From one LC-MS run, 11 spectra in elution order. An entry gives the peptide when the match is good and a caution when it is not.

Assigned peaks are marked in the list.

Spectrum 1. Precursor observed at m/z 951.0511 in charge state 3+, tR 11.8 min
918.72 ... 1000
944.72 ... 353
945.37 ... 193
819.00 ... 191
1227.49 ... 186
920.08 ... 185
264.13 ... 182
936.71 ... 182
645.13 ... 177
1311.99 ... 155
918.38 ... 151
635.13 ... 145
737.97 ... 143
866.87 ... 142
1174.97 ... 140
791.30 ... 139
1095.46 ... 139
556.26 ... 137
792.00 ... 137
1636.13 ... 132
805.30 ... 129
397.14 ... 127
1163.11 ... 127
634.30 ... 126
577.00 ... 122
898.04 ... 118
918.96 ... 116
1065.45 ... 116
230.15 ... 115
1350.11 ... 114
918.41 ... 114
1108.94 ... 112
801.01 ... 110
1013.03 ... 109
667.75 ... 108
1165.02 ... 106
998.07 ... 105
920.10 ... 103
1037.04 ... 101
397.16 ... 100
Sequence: unidentified

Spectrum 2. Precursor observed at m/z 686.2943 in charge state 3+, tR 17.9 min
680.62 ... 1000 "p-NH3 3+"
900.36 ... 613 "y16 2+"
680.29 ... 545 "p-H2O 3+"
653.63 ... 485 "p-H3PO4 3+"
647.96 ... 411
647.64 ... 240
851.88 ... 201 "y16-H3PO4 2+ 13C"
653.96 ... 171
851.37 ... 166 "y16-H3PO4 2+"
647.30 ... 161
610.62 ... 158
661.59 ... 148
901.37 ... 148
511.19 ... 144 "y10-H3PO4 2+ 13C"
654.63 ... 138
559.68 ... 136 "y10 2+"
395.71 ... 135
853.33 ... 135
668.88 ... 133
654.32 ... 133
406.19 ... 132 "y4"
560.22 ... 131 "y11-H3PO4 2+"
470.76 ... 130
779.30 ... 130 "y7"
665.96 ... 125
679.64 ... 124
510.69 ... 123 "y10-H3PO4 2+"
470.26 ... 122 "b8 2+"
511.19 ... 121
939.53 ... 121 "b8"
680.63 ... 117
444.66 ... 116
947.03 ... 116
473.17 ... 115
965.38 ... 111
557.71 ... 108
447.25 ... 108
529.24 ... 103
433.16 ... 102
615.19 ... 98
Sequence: EKPKIEDVGS(ph)DEEDDSGK
Confidence: low
Not ruled out: nothing close

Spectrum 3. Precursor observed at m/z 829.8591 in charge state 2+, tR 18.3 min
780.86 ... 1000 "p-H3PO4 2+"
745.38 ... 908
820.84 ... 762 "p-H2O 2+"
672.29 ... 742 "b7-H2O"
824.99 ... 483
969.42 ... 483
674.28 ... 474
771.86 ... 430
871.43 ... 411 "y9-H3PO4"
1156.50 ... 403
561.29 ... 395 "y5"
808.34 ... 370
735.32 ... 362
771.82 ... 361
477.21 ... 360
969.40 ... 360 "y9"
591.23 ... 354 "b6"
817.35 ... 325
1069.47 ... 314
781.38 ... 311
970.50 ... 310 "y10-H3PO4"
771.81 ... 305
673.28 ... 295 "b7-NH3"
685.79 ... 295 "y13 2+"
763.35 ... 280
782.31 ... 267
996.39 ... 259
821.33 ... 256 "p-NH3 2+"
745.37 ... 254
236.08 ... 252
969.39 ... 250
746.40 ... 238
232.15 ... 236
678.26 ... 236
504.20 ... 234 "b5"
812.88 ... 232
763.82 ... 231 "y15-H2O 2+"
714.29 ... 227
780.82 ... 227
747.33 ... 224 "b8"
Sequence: NSSNTSVGSPS(ph)N(deam)TIGR
Confidence: very low
Not ruled out: nothing close

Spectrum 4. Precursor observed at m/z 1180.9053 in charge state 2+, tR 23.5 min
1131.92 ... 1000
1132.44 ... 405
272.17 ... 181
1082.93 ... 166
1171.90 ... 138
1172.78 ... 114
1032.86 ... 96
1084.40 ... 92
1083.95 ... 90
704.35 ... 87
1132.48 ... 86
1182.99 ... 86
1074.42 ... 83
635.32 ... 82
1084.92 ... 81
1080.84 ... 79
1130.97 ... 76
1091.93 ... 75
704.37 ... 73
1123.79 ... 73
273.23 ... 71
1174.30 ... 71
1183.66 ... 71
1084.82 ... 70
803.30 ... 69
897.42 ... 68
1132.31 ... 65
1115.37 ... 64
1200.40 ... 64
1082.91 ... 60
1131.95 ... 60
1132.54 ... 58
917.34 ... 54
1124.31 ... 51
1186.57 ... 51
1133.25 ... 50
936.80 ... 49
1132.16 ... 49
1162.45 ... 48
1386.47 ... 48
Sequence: unidentified

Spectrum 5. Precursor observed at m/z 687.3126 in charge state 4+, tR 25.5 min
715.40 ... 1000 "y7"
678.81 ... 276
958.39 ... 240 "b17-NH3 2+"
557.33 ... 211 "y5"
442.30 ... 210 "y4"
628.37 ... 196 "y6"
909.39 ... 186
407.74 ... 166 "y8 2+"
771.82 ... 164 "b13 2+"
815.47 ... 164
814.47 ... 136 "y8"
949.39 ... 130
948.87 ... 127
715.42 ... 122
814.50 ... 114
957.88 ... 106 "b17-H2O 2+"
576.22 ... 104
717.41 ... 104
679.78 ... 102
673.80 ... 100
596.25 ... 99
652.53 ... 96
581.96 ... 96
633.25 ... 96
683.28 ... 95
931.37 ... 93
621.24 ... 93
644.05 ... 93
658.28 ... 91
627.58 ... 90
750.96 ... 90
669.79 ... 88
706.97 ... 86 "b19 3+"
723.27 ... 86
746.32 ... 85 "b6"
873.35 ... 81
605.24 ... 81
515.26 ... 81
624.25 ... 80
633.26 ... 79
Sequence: EKEEETKTS(ph)N(deam)GDLSDSTVSADPVVK
Confidence: medium
Not ruled out: EKEEETKTSNGDLS(ph)DSTVSADPVVK selected as M+1 [very low]; EKEEETKTS(ph)NGDLSDSTVSADPVVK selected as M+1 [very low]

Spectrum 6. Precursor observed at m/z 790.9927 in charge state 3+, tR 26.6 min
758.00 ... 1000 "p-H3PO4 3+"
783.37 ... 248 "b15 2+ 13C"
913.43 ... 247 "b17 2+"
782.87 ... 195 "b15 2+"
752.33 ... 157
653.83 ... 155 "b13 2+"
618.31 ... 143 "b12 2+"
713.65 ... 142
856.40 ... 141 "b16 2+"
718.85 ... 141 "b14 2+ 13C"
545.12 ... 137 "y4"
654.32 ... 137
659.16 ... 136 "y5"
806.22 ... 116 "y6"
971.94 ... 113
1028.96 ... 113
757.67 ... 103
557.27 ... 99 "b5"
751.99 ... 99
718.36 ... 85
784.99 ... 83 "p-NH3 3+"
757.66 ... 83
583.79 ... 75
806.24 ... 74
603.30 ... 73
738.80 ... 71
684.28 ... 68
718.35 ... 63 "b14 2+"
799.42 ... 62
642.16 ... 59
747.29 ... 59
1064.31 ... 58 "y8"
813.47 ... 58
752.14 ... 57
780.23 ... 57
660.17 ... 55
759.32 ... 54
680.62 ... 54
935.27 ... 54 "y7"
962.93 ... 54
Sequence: ERN(deam)GVIQHTGAAAEEFNDDT(ph)D selected as M+1
Confidence: medium
Not ruled out: nothing close

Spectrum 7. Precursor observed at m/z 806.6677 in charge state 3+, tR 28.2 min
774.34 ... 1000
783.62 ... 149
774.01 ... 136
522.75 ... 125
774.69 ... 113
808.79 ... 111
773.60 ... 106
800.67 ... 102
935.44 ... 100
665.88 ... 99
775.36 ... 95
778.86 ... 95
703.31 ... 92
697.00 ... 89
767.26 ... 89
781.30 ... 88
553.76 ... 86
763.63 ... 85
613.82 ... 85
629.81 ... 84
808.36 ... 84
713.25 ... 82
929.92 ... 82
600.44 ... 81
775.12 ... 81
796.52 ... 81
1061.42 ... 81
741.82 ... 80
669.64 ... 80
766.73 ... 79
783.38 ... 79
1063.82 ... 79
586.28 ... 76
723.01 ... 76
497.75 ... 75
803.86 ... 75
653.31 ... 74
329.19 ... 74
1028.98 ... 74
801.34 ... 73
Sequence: no confident match

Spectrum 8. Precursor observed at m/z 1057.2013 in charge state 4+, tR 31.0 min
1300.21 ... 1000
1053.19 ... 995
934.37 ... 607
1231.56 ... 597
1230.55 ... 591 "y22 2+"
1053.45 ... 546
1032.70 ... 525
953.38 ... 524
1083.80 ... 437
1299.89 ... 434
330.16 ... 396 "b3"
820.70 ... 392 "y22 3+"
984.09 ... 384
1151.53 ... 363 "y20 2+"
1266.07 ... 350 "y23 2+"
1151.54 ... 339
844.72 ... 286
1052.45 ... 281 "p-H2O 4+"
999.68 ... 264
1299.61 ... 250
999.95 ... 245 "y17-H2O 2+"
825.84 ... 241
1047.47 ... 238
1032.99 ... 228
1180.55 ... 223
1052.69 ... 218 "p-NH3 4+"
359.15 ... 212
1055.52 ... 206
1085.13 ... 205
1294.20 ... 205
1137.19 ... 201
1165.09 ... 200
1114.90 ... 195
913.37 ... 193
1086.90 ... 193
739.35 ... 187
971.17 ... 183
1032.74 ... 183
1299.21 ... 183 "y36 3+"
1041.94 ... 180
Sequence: TEVPGS(ph)PAGTEGNC(cam)QEATGPSTVDTQNEPLDMKEPDEEK selected as M+1
Confidence: very low
Not ruled out: TEVPGSPAGT(ph)EGNC(cam)QEATGPSTVDTQNEPLDMKEPDEEK selected as M+1 [very low]

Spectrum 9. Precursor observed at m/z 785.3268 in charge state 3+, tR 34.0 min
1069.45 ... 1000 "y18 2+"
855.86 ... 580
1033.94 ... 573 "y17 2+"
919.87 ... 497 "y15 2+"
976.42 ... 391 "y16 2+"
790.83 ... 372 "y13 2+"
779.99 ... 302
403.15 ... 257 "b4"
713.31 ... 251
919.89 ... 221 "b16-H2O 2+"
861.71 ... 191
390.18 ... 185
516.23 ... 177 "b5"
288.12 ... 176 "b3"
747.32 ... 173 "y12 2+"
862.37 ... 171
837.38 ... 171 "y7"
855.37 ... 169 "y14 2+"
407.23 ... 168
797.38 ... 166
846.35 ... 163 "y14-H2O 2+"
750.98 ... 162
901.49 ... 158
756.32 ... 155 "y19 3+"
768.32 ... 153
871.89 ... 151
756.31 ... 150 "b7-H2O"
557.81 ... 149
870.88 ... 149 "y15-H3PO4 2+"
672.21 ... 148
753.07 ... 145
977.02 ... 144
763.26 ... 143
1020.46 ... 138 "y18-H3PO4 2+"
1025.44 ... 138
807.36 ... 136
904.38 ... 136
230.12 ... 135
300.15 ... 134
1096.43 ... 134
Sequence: SEADLEESFNEHELEPSS(ph)PK
Confidence: low
Not ruled out: SEADLEESFNEHELEPS(ph)SPK [low]

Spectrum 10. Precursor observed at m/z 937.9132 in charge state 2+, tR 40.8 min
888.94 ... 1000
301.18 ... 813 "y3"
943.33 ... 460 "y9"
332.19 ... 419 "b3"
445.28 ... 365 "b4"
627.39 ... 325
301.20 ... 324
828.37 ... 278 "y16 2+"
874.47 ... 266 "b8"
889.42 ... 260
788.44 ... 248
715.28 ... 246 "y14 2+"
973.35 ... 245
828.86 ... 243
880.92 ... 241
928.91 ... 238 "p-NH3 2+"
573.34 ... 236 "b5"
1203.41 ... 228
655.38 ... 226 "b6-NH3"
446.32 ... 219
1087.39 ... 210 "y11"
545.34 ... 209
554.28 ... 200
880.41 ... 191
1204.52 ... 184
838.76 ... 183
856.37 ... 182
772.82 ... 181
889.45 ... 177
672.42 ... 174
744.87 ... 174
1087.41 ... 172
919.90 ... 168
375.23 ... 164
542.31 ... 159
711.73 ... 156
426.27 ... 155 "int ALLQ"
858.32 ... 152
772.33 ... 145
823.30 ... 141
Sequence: FALLQVDSGSGS(ph)DSEPGK selected as M+1
Confidence: very low
Not ruled out: FALLQVDSGSGSDS(ph)EPGK selected as M+1 [very low]; FALLQVDSGS(ph)GSDSEPGK selected as M+1 [very low]

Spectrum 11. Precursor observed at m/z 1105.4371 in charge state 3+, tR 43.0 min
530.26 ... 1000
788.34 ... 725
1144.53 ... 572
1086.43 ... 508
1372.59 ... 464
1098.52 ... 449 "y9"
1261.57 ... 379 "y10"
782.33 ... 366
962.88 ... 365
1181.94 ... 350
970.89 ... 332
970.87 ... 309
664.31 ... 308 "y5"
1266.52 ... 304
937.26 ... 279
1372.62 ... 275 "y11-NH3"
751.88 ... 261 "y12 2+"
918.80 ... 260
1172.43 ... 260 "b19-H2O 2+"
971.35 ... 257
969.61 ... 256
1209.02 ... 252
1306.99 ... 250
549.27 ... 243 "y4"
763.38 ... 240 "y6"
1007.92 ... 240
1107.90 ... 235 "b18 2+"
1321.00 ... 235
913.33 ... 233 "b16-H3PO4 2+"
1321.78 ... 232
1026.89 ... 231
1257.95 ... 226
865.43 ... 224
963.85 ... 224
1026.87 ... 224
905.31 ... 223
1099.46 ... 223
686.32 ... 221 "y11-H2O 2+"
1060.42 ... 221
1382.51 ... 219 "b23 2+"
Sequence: S(ph)AVHYDEES(ph)GSEEETLQYFSTVDPNYR selected as M+2
Confidence: very low
Not ruled out: S(ph)AVHYDEESGS(ph)EEETLQYFSTVDPNYR selected as M+2 [very low]; S(ph)AVHYDEESGSEEET(ph)LQYFSTVDPNYR selected as M+2 [very low]; S(ph)AVHY(ph)DEESGSEEETLQYFSTVDPNYR selected as M+2 [very low]

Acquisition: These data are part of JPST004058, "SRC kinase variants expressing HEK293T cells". Derived from Homo sapiens. The sample: strain: HEK293T; material: cell lysate; extract: TiO2 phosphopeptide enrichment; genotype: GFP only (control). Digest: trypsin.